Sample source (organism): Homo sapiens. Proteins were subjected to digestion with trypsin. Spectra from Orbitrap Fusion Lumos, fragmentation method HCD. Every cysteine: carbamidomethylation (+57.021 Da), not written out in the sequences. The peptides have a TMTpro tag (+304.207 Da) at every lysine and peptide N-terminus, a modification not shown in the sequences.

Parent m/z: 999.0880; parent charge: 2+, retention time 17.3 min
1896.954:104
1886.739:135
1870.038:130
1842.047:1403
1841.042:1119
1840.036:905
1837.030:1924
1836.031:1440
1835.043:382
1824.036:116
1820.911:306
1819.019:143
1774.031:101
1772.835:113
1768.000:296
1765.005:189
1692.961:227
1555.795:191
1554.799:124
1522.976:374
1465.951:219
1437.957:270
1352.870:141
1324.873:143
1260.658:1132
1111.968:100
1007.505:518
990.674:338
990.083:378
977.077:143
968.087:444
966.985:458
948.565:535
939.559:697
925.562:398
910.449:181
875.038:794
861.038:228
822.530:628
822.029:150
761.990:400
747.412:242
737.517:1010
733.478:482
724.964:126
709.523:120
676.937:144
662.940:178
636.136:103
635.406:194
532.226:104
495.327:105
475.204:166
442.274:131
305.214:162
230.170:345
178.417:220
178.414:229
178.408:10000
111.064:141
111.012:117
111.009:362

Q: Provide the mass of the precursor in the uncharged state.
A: 1996.161 Da, found by subtracting 1.00728 from the m/z and multiplying the difference by 2.

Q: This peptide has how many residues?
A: 13 residues.

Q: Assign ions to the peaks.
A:
475.20: y4
532.23: y5
910.45: y9
1007.51: y10
1260.66: y12
737.52: b1
990.67: b3
1352.87: b7
676.94: b7^2
1465.95: b8
733.48: b8^2
1522.98: b9
761.99: b9^2
875.04: b11^2
939.56: b12^2
724.96: b8-NH3^2
709.52: a1
1324.87: a7
1437.96: a8
990.08: precursor-H2O^2
305.21: intact tag

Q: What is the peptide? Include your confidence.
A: KPRPPPALGPEET
Confidence: confident

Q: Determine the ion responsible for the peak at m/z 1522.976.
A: At m/z 1522.976: b9, corresponding to the first 9 residues (KPRPPPALG), charge 1+.

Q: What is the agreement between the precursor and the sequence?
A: Theoretical m/z = 999.0874, thus error = +0.6 ppm.

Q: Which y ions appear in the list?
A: y4, y5, y9, y10 and y12.